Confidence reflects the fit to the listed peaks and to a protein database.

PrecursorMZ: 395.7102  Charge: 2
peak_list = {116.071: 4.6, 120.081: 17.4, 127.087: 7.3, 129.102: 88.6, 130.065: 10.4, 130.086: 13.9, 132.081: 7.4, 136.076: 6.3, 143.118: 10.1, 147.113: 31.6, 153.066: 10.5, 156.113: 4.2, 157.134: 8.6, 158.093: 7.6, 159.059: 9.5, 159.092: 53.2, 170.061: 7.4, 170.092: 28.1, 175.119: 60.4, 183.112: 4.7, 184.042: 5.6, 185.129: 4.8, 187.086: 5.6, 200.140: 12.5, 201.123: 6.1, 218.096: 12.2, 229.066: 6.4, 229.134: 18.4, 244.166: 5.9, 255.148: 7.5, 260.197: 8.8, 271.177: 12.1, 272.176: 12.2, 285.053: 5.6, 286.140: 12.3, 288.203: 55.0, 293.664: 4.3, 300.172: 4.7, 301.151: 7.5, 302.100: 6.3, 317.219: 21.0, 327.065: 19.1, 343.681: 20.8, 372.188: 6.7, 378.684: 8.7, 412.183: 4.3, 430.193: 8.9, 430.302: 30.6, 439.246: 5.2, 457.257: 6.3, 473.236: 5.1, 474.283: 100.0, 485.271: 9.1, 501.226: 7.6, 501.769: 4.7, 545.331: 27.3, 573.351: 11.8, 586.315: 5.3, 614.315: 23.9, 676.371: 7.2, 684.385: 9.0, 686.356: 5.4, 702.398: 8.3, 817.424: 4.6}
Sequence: NMDLGLK
Confidence: 99%
Alternative assignments: none in contention
Error: +0.5 ppm | Backbone bonds with an ion: 6 of 6 | Residues whose order the peaks leave open: none
Annotated peaks: y1-H2O at 129.102; y1-NH3 at 130.086; y1 at 147.113; a2 at 218.096; b2-NH3 at 229.066; y2 at 260.197; y3 at 317.219; y4 at 430.302; y5 at 545.331; y6 at 676.371

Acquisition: The biological source of the sample is Homo sapiens. Recorded for this sample: material: integrin adhesion complexes from keratinocytes; time: 72 h culture; extract: DTBP-crosslinked integrin adhesion complex isolation, in-gel trypsin digestion. Digestion was done with trypsin. The spectra were recorded on Q Exactive HF.